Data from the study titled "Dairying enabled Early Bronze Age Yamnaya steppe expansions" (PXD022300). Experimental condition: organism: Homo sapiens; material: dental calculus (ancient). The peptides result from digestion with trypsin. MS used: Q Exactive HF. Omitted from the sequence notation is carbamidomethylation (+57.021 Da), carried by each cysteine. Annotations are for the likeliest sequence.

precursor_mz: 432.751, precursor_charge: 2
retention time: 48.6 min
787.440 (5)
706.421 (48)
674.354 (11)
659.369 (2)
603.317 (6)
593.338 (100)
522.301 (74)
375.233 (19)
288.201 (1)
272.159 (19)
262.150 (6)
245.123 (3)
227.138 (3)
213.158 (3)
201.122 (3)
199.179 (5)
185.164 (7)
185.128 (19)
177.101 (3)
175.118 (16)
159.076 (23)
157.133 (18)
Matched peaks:
157.133	internal AL-CO
159.076	b2
175.118	y1
185.128	internal AL
201.122	internal LS
245.123	y2-NH3
262.150	y2
272.159	b3
375.233	y3
522.301	y4
593.338	y5
706.421	y6
Proposed peptide: SALAFLSR - high, 99%
Modifications: none | Formula: C39H65N11O11 | Monoisotopic mass: 863.4865 Da | Intensity explained: 88% | Bond coverage: 6 of 7 | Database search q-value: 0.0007